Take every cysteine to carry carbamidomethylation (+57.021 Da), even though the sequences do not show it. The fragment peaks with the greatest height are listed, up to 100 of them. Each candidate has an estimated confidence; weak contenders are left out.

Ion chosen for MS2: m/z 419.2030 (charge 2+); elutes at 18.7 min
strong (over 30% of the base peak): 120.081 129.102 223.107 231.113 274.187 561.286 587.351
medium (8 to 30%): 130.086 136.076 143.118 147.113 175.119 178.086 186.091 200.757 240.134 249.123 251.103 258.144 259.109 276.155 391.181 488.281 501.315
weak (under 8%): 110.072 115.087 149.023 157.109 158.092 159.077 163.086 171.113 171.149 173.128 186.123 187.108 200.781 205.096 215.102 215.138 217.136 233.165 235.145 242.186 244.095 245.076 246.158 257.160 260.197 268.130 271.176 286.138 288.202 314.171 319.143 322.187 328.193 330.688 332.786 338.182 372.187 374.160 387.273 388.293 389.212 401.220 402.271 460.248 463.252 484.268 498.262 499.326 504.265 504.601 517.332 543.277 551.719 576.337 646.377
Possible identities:
1) EFGIDEK (near certain)
Monoisotopic mass: 836.3916 Da | Share of listed intensity explained: 31% | Residues the ladder does not order: E1-F2
Identified fragments:
ion	m/z
y1	147.113
y2	276.155
y3	391.181
y4	504.265
y5	561.286
y1-H2O	129.102
y1-NH3	130.086
y2-H2O	258.144
y5-H2O	543.277
b2-H2O	259.109
a2	249.123
internal GID	286.138
imm(F)	120.081

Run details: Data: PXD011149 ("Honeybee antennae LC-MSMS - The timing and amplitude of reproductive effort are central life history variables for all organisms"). The sample originates from Apis mellifera. Digestion was done with trypsin. Which instrument? Q Exactive.